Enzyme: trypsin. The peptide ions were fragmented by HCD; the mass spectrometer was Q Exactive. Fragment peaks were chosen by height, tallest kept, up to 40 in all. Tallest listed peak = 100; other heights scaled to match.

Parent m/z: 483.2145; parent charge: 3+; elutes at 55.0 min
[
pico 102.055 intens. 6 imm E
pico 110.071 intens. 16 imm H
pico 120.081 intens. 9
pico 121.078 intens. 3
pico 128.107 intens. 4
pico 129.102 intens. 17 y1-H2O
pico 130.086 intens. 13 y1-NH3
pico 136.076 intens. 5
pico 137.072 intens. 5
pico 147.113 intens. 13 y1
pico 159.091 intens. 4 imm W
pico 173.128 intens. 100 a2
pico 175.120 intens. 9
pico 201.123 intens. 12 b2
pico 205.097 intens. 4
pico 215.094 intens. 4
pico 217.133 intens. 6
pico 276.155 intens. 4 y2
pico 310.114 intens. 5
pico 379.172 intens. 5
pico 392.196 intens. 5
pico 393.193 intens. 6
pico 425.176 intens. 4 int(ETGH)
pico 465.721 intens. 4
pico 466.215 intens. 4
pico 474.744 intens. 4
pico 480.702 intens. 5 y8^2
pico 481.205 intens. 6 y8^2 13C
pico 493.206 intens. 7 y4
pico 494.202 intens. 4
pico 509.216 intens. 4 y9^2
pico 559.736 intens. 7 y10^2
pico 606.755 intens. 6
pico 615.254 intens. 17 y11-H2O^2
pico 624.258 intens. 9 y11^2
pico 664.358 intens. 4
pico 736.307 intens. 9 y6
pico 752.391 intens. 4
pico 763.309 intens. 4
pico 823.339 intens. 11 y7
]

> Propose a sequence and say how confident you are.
{"SLETGHSGWGC(cam)EK": "firm"}

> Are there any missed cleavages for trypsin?
It has none.

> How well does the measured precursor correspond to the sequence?
Calculated m/z 483.2139 implies an error of +1.3 ppm.